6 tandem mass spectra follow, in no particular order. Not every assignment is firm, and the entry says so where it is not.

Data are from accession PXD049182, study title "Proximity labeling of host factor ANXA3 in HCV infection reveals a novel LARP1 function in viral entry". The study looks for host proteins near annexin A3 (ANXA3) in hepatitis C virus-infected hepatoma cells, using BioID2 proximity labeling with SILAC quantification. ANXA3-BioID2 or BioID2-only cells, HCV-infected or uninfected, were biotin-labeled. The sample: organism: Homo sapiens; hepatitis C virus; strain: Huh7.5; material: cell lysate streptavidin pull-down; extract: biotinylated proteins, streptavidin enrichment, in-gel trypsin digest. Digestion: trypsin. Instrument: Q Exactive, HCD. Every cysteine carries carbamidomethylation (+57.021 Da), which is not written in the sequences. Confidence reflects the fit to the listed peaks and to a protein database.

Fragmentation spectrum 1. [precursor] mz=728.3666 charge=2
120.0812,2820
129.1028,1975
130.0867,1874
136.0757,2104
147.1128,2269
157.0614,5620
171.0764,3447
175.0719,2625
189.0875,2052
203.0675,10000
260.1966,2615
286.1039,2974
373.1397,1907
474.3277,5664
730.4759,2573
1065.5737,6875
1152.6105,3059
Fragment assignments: 147.1128 = y1 +K; 260.1966 = y2 +L; 474.3277 = y4 +TL; 730.4759 = y6 +E(+14.02)I; 1065.5737 = y9 +GDY; 1152.6105 = y10 +S; 203.0675 = b2 +SD; 129.1028 = y1-H2O; 130.0867 = y1-NH3; 286.1039 = b3-H2O; 373.1397 = b4-H2O; 175.0719 = a2; 171.0764 = internal TS-H2O; 189.0875 = internal TS; 136.0757 = imm Y
Peptide call: SDTSGDYE(+14.02)ITLLK
Probability: 80%

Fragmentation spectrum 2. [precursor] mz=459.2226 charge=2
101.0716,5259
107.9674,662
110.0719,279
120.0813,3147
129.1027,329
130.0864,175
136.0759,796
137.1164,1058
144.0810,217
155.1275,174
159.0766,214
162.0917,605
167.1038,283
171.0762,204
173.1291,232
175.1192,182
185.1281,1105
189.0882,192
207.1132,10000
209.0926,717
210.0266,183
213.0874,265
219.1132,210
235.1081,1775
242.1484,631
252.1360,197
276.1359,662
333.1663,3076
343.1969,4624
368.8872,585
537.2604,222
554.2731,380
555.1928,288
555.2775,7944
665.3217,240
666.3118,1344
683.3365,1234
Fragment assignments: 185.1281 = y1 +R(+10.01); 242.1484 = y2 +G; 343.1969 = y3 +T; 555.2775 = y5 +PD; 683.3365 = y6 +Q; 235.1081 = b2 +SF; 665.3217 = y6-H2O; 666.3118 = y6-NH3; 333.1663 = y6-H2O++; 207.1132 = a2; 159.0766 = internal TG; 213.0874 = internal PD; 276.1359 = internal FQ; 101.0716 = imm Q; 120.0813 = imm F
Peptide call: SFQPDTGR(+10.01)
Probability: 99%

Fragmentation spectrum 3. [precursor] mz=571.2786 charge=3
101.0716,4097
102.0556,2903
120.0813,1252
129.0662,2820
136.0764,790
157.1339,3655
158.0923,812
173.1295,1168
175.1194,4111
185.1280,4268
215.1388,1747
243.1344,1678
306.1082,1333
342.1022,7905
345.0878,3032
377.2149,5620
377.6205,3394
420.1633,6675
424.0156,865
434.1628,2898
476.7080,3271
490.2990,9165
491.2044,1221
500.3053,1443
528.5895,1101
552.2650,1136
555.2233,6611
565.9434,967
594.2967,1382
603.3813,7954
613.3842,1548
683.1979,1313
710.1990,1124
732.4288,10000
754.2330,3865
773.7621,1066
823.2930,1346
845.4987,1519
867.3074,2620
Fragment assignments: 175.1194 = y1 +R; 377.2149 = y3 +TT; 490.2990 = y4 +L; 603.3813 = y5 +I; 732.4288 = y6 +E; 845.4987 = y7 +I; 528.5895 = y14+++; 129.0662 = b2 +GA; 683.1979 = b7; 754.2330 = b8 +A; 867.3074 = b9 +L; 101.0716 = a2; 158.0923 = a3; 157.1339 = internal AL-CO; 185.1280 = internal AL; 215.1388 = internal LT; 243.1344 = internal IE; 102.0556 = imm E
Peptide call: GAGTNEDALIEILTTR and a calcium ion in place of two protons (+37.947 Da), position not fixed by the fragments
Probability: 90%

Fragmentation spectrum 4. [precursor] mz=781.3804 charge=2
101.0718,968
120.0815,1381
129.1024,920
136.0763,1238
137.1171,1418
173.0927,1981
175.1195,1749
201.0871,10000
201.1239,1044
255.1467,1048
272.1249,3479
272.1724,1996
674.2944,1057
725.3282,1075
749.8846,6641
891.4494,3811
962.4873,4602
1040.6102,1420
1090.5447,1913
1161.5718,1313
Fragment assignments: 175.1195 = y1 +R; 272.1724 = y2 +P; 891.4494 = y7; 962.4873 = y8 +A; 1090.5447 = y9 +Q; 1161.5718 = y10 +A; 201.0871 = b2 +AE; 272.1249 = b3 +A; 255.1467 = y2-NH3; 173.0927 = a2; 201.1239 = internal LS; 101.0718 = imm Q; 120.0815 = imm F
Peptide call: AEAEAQAE(+14.02)ELSFPR
Probability: 45%
Not ruled out: AEAEAQAEE(+14.02)LSFPR 45%

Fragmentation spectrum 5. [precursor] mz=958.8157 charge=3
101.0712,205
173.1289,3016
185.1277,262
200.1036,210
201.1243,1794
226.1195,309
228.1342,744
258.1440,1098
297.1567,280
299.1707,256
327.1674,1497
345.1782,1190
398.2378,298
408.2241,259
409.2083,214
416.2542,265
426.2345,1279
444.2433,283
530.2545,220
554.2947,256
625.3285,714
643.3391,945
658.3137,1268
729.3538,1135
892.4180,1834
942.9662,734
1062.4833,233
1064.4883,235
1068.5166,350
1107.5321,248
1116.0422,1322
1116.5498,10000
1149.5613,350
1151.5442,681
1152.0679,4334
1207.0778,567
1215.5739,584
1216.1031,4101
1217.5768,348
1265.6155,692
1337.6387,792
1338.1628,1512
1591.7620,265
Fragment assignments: 185.1277 = y1 +R(+10.01); 530.2545 = y6; 658.3137 = y8 +GA; 729.3538 = y9 +A; 892.4180 = y10 +Y; 1149.5613 = y13 +ASV; 942.9662 = y21++; 1116.5498 = y24++ +PSY; 1152.0679 = y25++ +A; 1216.1031 = y26++ +Q; 1265.6155 = y27++ +V; 1337.6387 = y29++ +GS; 201.1243 = b2 +SL; 258.1440 = b3 +G; 345.1782 = b4 +S; 444.2433 = b5 +V; 643.3391 = b7 +QA; 1107.5321 = y24-H2O++; 1207.0778 = y26-H2O++; 327.1674 = b4-H2O; 426.2345 = b5-H2O; 554.2947 = b6-H2O; 625.3285 = b7-H2O; 173.1289 = a2; 200.1036 = internal QA; 228.1342 = internal VQ; 297.1567 = internal QAP; 299.1707 = internal VQA; 101.0712 = imm Q
Peptide call: SLGSVQAPSYGAR(+10.01)PVSSAASVYAGAGGSGSR(+10.01)
Probability: 90%

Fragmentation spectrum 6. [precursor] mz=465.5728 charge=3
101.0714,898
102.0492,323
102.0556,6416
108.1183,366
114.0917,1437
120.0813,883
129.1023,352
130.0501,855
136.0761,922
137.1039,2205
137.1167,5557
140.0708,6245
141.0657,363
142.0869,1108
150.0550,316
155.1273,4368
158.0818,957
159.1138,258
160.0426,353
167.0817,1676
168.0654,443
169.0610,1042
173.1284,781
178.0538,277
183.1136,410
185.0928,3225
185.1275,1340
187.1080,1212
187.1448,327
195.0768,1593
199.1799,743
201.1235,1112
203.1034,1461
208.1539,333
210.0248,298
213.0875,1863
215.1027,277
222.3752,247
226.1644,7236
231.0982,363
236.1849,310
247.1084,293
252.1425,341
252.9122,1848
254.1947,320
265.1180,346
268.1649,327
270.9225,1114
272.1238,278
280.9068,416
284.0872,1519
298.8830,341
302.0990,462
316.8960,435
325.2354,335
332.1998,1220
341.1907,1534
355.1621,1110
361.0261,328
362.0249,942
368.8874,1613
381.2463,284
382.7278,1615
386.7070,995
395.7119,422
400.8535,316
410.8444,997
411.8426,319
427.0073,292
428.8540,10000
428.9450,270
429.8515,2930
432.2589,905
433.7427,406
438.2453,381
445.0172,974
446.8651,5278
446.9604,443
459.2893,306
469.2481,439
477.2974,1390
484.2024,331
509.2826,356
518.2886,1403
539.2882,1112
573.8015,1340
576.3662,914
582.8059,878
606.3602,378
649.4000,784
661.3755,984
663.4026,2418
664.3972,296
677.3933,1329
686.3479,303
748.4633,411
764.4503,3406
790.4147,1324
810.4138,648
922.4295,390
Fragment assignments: 155.1273 = y1 +K(+8.01); 226.1644 = y2 +A; 341.1907 = y3 +D; 477.2974 = y4 +K(+8.01); 576.3662 = y5 +V; 663.4026 = y6 +S; 332.1998 = y6++; 764.4503 = y7 +T; 382.7278 = y7++; 432.2589 = y8++ +V; 518.2886 = y10++ +GD; 582.8059 = y11++ +E; 231.0982 = b2 +ET; 137.1167 = y1-H2O; 208.1539 = y2-H2O; 459.2893 = y4-H2O; 509.2826 = y10-H2O++; 573.8015 = y11-H2O++; 213.0875 = b2-H2O; 102.0556 = a1; 203.1034 = a2; 272.1238 = internal GDV; 284.0872 = internal EGD-H2O; 302.0990 = internal EGD; 438.2453 = internal SVK(+8.01)D
Peptide call: ETEGDVTSVK(+8.01)DAK(+8.01)
Probability: 99%